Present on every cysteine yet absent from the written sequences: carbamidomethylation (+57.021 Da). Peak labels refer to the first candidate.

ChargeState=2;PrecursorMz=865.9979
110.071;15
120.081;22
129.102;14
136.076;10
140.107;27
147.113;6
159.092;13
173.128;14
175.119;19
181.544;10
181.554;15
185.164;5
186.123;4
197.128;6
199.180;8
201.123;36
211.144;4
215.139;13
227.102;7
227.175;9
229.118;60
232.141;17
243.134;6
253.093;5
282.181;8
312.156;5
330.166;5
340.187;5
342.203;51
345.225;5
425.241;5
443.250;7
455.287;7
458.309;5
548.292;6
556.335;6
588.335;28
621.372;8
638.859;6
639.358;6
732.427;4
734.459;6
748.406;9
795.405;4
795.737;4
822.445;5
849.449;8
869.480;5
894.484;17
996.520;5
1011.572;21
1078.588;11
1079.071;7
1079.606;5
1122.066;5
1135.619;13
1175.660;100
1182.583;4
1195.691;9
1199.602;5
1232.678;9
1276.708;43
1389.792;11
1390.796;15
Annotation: 136.076 (immonium Y), 175.119 (y1+), 197.128 (internal-LT-H2O), 199.180 (internal-LL-CO), 201.123 (a2+), 215.139 (internal-LT), 227.175 (internal-LL), 229.118 (b2+), 232.141 (y2+), 282.181 (internal-PK[Propionyl]), 342.203 (b3+), 345.225 (y3+), 455.287 (b4+), 458.309 (y4+), 556.335 (b5+), 588.335 (y9++), 621.372 (y5+), 638.859 (y10++), 639.358 (y10++ isotope), 734.459 (y6+), 894.484 (y7+), 1175.660 (y9+), 1276.708 (y10+), 1389.792 (y11+), 1390.796 (y11+ isotope)
Candidate: DLLLTPK[Propionyl]CLYLIGR - 0.90
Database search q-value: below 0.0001
From protein: Unconventional myosin-Ie (MYO1E, Q12965)

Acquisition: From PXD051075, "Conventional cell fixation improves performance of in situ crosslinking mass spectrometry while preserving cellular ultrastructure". The study covers Escherichia coli and Homo sapiens. Protein cleavage by trypsin. For these measurements the instrument was Orbitrap Eclipse and fragmentation was done by HCD.